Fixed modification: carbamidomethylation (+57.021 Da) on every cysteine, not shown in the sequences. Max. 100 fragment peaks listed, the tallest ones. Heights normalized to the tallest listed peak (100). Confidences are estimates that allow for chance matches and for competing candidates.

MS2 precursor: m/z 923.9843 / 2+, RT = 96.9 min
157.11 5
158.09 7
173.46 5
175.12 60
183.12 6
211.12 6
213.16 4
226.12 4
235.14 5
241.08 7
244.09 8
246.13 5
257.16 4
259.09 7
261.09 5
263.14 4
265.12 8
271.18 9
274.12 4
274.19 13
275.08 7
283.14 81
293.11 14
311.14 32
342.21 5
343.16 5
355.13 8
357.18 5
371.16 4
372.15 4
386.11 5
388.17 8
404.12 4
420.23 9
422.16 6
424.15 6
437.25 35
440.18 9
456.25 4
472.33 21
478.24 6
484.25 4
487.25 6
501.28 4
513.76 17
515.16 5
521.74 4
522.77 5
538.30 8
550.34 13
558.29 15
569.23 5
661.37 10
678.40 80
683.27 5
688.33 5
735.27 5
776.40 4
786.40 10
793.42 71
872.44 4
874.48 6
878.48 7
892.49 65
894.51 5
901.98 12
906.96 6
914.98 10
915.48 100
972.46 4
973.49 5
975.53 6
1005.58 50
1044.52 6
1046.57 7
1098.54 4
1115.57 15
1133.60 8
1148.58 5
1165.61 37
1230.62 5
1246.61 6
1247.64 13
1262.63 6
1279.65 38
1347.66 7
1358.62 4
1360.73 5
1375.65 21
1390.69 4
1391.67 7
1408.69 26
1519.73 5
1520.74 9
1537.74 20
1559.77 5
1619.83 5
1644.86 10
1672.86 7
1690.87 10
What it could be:
1) RAVCLNSATAAMELALR (0.99)
Modifications: only the fixed ones | Formula: C76H135N25O24S2 | Intensity explained: 35% | Bond coverage: 14 of 16 | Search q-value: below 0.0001 | From protein: DegT/DnrJ/EryC1/StrS aminotransferase family protein (HMPREF0397_1958, D5RFH3) | Location: 57-73 | Order not shown by the fragments: V3-C4, L14-A15
Peak annotations:
precursor-NH3²⁺ 915.48
y_1 175.12
y_4 472.33
b_13 1375.65
b_10-H2O²⁺ 513.76
b_11 1115.57
b_11²⁺ 558.29
y_12 1247.64
a_16 1644.86
precursor-H2O²⁺ 914.98
y_16 1690.87
y_2-NH3 271.18
y_11 1133.60
internal-CLN 388.17
b_16 1672.86
a_13 1347.66
y_1-NH3 158.09
y_10 1046.57
b_2-NH3 211.12
b_9-H2O²⁺ 478.24
y_9 975.53
b_10 1044.52
b_4 487.25
b_12 1246.61
y_8 874.48
b_9 973.49
y_15 1619.83
b_13²⁺ 688.33
y_13 1360.73
y_1-H2O 157.11
y_3-NH3 342.21
b_15 1559.77
b_10²⁺ 522.77
y_12-NH3 1230.62
b_13-NH3 1358.62
internal-AAM 274.12
b_11-NH3 1098.54
b_8 872.44
Likely also present: FYEENCLVDQIYVR [z=2] - y_2 274.19, b_2 311.14, y_3 437.25, b_3 440.18, y_4 550.34, b_4 569.23, y_5 678.40, b_5 683.27, y_6 793.42, y_7 892.49, y_8 1005.58, y_9 1165.61, y_10 1279.65, y_11 1408.69, y_12 1537.74

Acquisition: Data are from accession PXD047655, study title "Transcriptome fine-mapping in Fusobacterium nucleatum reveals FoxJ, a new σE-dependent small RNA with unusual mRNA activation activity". Species: Fusobacterium nucleatum subsp. nucleatum ATCC 23726. enzyme=trypsin. Measured on Orbitrap Fusion (HCD).